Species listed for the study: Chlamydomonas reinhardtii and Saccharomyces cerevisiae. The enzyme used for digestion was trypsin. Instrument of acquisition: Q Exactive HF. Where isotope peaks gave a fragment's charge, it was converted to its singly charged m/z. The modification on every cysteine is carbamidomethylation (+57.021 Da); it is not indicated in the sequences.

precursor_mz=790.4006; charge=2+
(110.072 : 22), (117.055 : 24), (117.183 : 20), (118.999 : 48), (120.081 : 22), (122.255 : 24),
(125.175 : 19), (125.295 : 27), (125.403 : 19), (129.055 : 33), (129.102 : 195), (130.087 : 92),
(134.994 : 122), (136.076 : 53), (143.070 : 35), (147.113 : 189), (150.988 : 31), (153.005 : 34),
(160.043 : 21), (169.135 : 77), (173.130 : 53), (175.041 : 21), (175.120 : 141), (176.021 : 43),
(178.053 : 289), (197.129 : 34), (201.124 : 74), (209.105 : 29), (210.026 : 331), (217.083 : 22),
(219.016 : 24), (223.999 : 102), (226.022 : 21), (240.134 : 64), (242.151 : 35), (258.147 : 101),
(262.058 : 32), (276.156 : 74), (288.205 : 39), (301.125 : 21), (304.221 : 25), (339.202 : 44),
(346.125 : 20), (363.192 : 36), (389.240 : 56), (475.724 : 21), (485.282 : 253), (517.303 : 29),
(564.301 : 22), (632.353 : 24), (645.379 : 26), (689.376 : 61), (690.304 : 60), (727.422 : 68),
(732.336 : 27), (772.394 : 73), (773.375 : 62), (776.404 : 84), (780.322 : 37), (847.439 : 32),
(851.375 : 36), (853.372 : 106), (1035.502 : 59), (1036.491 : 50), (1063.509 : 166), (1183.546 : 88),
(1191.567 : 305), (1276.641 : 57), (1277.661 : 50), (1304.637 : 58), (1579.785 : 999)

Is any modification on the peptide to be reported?
Yes, specifically acetylation on the N-terminus.

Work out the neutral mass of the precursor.
The value is 1578.787 Da, the product of (m/z − 1.00728) and 2.

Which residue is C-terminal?
That is lysine (K).

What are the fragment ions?
y1 = 147.11, y2 = 276.16, y3 = 389.24, y4 = 517.30, b3 = 346.13, b6 = 690.30, b7 = 853.37, b9 = 1063.51, b10 = 1191.57, b11 = 1304.64, y1-H2O = 129.10, y1-NH3 = 130.09, y2-H2O = 258.15, PIQ internal = 339.20, Imm-Y = 136.08

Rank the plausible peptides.
(+42.01)-STDSTRYPIQIEK
Assignment confidence: 99%
Also possible: nothing close

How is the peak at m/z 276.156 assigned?
That peak, m/z 276.156, is y2: the last 2 residues (EK), charge 1+.

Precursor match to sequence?
We calculate m/z 790.4018, so the error is -1.5 ppm.